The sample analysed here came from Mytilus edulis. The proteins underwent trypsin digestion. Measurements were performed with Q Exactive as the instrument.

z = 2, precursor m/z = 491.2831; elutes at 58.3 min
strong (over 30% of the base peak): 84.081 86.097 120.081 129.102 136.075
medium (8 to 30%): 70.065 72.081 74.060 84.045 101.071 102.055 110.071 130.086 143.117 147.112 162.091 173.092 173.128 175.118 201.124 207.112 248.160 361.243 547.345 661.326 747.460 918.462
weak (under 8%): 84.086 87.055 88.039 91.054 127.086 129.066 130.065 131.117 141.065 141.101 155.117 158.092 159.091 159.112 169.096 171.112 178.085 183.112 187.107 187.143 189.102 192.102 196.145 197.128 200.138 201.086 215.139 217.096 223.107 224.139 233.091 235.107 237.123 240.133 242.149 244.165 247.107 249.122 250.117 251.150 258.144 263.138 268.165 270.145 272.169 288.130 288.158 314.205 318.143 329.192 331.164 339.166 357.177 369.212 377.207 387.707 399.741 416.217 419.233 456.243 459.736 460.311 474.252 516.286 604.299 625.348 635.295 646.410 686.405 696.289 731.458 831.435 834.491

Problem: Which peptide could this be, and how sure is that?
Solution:
1. FSTVSVITK | 0.99

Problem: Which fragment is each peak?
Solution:
* 72.081 = Imm-V
* 74.060 = Imm-T
* 84.081 = Imm-K-NH3
* 86.097 = Imm-L/I
* 120.081 = Imm-F
* 129.102 = y1-H2O
* 130.086 = y1-NH3
* 147.112 = y1
* 159.112 = int. VS-CO
* 169.096 = int. VS-H2O
* 173.128 = int. TV-CO
* 183.112 = int. TV-H2O
* 187.107 = int. VS
* 187.143 = int. IT-CO
* 197.128 = int. IT-H2O
* 201.124 = int. TV
* 207.112 = a2
* 215.139 = int. IT
* 217.096 = b2-H2O
* 235.107 = b2
* 248.160 = y2
* 314.205 = int. VIT
* 318.143 = b3-H2O
* 361.243 = y3
* 460.311 = y4
* 547.345 = y5
* 646.410 = y6
* 747.460 = y7
* 834.491 = y8

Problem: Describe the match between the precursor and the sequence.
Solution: Taking 491.2844 as the calculated m/z, the error equals -2.6 ppm.

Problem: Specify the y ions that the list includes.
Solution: y1, y2, y3, y4, y5, y6, y7 and y8.